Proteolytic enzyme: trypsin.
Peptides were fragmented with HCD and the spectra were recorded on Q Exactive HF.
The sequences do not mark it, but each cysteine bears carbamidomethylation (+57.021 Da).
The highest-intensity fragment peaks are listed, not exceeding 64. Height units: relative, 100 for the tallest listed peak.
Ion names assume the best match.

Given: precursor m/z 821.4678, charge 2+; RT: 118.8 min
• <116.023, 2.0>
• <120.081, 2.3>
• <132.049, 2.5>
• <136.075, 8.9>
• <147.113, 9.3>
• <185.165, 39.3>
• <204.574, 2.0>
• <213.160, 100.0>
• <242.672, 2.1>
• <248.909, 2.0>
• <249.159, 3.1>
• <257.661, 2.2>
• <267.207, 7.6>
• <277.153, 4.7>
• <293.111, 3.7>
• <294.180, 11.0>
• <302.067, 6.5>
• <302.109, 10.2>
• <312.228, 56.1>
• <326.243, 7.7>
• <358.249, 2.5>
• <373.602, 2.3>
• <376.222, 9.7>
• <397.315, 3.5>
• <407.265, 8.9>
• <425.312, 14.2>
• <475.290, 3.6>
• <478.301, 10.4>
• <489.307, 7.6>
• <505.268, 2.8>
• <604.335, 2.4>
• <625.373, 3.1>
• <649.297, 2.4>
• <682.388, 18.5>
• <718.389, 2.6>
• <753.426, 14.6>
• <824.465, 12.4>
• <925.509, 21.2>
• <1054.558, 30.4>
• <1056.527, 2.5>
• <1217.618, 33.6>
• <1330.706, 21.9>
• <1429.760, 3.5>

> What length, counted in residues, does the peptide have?
15 residues long.

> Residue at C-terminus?
K, that is, lysine.

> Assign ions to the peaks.
120.081	immonium F
136.075	immonium Y
147.113	y1
185.165	a2
213.160	b2
277.153	y2-NH3
293.111	internal YE
294.180	y2
312.228	b3
326.243	internal LVL
376.222	internal VLY
397.315	a4
407.265	y3
425.312	b4
478.301	y4
489.307	internal LVLY
505.268	internal VLYE
625.373	y5
682.388	y6
753.426	y7
824.465	y8
925.509	y9
1054.558	y10
1217.618	y11
1330.706	y12
1429.760	y13

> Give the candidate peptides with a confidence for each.
VLVLYETAAGFALFK
Reliability: 0.99

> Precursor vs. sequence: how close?
Taking 821.4662 as the calculated m/z, the error equals +2.0 ppm.

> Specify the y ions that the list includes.
y1, y2, y3, y4, y5, y6, y7, y8, y9, y10, y11, y12 and y13.

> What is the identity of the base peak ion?
The signal at m/z 213.160 is annotated b2: the first 2 residues (VL), charge 1+.